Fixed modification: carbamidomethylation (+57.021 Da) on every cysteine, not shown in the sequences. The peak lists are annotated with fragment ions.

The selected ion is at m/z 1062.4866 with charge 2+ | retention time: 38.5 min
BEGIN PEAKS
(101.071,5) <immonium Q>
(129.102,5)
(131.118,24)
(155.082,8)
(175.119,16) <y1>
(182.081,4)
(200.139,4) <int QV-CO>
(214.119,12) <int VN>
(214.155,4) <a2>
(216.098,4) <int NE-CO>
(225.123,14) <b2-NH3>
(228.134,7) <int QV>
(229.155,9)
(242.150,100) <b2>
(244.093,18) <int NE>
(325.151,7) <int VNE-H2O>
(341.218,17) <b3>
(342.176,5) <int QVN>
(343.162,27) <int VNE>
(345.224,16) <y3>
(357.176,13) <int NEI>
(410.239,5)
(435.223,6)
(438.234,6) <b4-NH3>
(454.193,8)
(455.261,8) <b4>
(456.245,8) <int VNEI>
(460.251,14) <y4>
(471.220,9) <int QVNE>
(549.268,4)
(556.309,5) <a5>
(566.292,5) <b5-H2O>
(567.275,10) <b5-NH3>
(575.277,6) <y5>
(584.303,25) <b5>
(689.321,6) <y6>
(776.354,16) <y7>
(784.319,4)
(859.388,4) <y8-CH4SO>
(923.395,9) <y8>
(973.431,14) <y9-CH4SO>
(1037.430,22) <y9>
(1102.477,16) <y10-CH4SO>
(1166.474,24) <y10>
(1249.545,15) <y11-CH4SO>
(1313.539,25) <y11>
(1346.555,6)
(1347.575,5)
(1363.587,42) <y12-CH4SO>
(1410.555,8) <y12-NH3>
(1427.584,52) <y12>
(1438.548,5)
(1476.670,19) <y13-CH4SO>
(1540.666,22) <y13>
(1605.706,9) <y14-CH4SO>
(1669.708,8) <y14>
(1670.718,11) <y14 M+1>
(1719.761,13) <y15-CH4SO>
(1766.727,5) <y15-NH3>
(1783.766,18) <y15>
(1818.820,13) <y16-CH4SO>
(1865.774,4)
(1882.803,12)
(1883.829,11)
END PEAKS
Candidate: LQVNEINFENM[Oxidation]SNDDAVR [firm, 99%]
Mods: oxidation on M11 | Molecular formula: C87H138N26O34S | Theoretical neutral mass: 2122.9589 Da | Cleavages seen: 15 of 17 | Precursor neutral mass: 2122.959 Da | Termini: one end was not made by the enzyme | Order taken from the database: L1-Q2, A16-V17

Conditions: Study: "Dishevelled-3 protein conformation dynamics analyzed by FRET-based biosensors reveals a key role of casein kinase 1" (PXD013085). Species sampled: Homo sapiens. The sample: strain: HEK293; material: immunoprecipitated FLAG-DVL3 gel band from cells; genotype: FLAG-DVL3 overexpression; extract: in-gel trypsin/chymotrypsin digest, unenriched; method: nanoLC-MS/MS DDA HCD, 65 min gradient. The digesting enzyme was trypsin. The technique used to fragment the peptides was HCD.